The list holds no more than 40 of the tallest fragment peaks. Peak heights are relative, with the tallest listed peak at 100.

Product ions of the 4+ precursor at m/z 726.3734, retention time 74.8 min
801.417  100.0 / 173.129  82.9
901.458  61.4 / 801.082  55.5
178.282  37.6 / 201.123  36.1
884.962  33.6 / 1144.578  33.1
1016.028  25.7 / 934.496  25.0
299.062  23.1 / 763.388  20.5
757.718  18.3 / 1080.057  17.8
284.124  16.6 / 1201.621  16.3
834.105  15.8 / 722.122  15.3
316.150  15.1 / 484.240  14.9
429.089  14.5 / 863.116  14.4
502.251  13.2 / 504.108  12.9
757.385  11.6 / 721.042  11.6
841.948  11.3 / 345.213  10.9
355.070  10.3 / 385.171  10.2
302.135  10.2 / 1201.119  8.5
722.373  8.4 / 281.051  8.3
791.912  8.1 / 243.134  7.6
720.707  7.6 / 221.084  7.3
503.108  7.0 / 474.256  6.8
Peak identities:
m/z 345.213: y3
m/z 474.256: y4
m/z 791.912: y13²⁺
m/z 884.962: y15²⁺
m/z 934.496: y16²⁺
m/z 1016.028: y17²⁺
m/z 1080.057: y18²⁺
m/z 1144.578: y19²⁺
m/z 763.388: y19³⁺
m/z 1201.119: y20²⁺
m/z 801.082: y20³⁺
m/z 834.105: y21³⁺
m/z 863.116: y22³⁺
m/z 901.458: y23³⁺
m/z 201.123: b2
m/z 316.150: b3
m/z 502.251: b5
m/z 385.171: b4-H2O
m/z 484.240: b5-H2O
m/z 173.129: a2
m/z 722.122: p-NH3⁴⁺
m/z 243.134: int. IE
m/z 284.124: int. DSV-H2O
m/z 302.135: int. DSV
m/z 722.373: p-NH3⁴⁺ 13C
m/z 801.417: y20³⁺ 13C
m/z 1201.621: y20²⁺ 13C
First choice: SIDSVIEQYVSVVRPMHNQFVEPTK - 99%
Mods: none
Error: -1.7 ppm
Matched intensity: 79%
Backbone bonds with an ion: 12 of 24
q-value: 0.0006
Protein: Uridine kinase (udk, O32033)
Location: 153-177
Organism: Bacillus subtilis
Order not fixed by the main ion series: S1-I2, S11-V12, V13-V21, P23-K25

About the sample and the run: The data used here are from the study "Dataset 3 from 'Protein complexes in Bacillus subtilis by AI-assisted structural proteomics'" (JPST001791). The sample analysed here came from Bacillus subtilis subsp. subtilis str. 168. Conditions of this sample: strain: 168; material: cells, soluble proteome; treatment: in-cell crosslinking with DSSO; extract: crosslinked peptides enriched by cation exchange and size exclusion chromatography. Digested with trypsin. Instrument used: Orbitrap Fusion Lumos.